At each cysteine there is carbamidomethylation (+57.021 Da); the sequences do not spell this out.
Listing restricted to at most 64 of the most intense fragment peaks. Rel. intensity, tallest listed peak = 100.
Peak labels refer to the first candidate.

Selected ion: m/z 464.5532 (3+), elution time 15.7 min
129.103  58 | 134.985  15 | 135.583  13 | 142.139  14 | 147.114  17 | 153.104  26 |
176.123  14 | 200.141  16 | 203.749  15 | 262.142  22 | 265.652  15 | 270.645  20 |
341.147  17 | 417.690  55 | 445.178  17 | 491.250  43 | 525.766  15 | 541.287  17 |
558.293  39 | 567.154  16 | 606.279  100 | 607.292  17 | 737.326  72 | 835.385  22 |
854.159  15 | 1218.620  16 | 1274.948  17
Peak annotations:
129.103: y1-H2O
147.114: y1
200.141: b2
262.142: y2
270.645: b5-H2O++
417.690: y7++
445.178: internal-TPMD
491.250: y4
558.293: b5
606.279: y5
737.326: y6
Best candidate: AKQETPMDTQDK
Chance of being right: 99%
Mass error: -1.5 ppm; Explained intensity: 64%; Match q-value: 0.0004; Source protein: Serine/threonine-protein phosphatase 4 regulatory subunit 2-like (LOC113495700, A0A7E5VPX8); Residues the ladder does not order: A1-K2, Q3-T5, T9-Q10

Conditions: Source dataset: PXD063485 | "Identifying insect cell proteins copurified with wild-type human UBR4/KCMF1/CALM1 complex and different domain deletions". Sample source (organism): Trichoplusia ni. Experimental condition: strain: High Five cells; material: purified recombinant human UBR4/KCMF1/CALM1 complex with copurified insect proteins; extract: HisTrap affinity and size-exclusion purification. Digest: trypsin. Fragment spectra were generated by HCD and measured on Orbitrap Exploris 480.